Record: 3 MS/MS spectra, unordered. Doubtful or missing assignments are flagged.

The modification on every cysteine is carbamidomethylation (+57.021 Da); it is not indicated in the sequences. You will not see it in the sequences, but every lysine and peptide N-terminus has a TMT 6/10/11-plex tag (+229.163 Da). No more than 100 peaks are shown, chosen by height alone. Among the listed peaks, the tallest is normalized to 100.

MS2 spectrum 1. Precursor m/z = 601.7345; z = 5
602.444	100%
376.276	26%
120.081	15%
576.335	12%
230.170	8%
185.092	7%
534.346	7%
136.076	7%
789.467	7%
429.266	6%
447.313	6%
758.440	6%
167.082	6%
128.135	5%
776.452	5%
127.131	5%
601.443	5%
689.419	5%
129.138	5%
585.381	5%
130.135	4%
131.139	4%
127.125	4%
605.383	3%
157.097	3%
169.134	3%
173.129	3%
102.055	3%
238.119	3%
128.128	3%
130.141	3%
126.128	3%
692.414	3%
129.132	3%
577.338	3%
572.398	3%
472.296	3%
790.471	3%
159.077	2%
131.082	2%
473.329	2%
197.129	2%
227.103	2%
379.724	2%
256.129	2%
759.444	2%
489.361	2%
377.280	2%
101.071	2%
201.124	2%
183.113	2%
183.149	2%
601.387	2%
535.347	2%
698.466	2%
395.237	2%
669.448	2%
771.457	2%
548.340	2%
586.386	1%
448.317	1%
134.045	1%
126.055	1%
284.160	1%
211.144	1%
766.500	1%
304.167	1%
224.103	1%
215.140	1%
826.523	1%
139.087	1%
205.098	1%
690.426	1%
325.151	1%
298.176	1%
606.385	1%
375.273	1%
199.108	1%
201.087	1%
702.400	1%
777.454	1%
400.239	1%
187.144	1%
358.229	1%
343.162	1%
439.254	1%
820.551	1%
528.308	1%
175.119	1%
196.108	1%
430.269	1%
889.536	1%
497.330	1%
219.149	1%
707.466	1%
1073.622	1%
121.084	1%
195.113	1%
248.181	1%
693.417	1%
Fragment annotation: no ion series assigned
Proposed sequence: unknown

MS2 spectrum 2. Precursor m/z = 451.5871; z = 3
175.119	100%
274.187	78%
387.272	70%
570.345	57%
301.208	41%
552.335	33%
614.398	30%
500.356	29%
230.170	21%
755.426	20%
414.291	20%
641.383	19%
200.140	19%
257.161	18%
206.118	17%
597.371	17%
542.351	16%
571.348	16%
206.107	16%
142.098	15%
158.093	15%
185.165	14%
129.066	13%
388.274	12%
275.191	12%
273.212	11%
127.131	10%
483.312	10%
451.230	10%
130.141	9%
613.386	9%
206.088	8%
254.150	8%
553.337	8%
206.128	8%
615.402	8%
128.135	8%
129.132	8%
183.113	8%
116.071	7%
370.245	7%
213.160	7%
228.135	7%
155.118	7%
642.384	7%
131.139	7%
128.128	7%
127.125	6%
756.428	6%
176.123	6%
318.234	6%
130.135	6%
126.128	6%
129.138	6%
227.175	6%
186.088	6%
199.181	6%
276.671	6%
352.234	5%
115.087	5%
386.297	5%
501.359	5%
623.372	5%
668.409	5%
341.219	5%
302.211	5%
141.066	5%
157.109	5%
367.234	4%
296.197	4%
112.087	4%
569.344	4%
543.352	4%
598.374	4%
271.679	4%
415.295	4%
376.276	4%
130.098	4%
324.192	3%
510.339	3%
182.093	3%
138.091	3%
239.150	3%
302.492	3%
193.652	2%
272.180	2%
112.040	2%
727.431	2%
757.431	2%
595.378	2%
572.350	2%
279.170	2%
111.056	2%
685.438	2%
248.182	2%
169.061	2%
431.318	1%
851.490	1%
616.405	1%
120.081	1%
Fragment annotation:
175.12  y1
274.19  y2
387.27  y3
500.36  y4
614.40  y5
685.44  y6
301.21  b1
414.29  b2
157.11  y1-H2O
158.09  y1-NH3
257.16  y2-NH3
370.25  y3-NH3
597.37  y5-NH3
668.41  y6-NH3
483.31  b3-H3PO4
570.35  b4-H3PO4
641.38  b5-H3PO4
755.43  b6-H3PO4
273.21  a1
386.30  a2
185.17  internal LV-CO
186.09  internal AN
199.18  internal LL-CO
200.14  internal NL-CO
213.16  internal LV
227.18  internal LL
228.14  internal NL
341.22  internal NLL
112.09  imm R-NH3
230.17  intact tag
126.13  reporter
127.13  reporter
127.13  reporter
128.13  reporter
128.14  reporter
129.13  reporter
129.14  reporter
130.14  reporter
130.14  reporter
131.14  reporter
176.12  y1 M+1
275.19  y2 M+1
302.21  b1 M+1
388.27  y3 M+1
415.30  b2 M+1
501.36  y4 M+1
571.35  b4-H3PO4 M+1
572.35  b4-H3PO4 M+2
598.37  y5-NH3 M+1
615.40  y5 M+1
616.41  y5 M+2
642.38  b5-H3PO4 M+1
756.43  b6-H3PO4 M+1
757.43  b6-H3PO4 M+2
Proposed sequence: AIS(+79.97)SANLLVR (low); alternatively AISS(+79.97)ANLLVR (low)
The site of the modification is ambiguous.
Protein's organism: Homo sapiens

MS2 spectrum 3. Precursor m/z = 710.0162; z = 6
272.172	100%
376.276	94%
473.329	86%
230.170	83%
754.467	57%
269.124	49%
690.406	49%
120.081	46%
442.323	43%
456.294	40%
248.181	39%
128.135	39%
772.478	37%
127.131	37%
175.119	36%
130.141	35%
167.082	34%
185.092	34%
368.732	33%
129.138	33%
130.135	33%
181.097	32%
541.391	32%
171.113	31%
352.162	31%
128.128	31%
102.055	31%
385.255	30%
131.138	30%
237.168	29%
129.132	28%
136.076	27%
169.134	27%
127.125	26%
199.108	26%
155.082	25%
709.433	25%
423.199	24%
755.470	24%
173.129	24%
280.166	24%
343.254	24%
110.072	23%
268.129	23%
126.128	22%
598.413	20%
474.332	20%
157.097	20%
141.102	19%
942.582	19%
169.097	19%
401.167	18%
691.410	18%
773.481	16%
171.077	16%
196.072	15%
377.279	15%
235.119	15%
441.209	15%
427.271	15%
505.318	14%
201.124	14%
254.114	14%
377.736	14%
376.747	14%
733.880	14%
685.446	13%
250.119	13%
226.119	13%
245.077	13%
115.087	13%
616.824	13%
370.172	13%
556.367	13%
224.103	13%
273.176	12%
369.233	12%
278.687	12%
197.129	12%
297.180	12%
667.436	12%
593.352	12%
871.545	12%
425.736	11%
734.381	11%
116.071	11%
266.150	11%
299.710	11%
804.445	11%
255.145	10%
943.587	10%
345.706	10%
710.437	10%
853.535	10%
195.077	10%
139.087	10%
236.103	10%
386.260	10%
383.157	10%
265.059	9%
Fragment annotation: no ion series assigned
Proposed sequence: unassigned

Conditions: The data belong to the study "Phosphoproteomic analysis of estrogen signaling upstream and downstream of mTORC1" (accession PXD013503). The sample derives from Homo sapiens. The mass spectrometer used for acquisition was Q Exactive.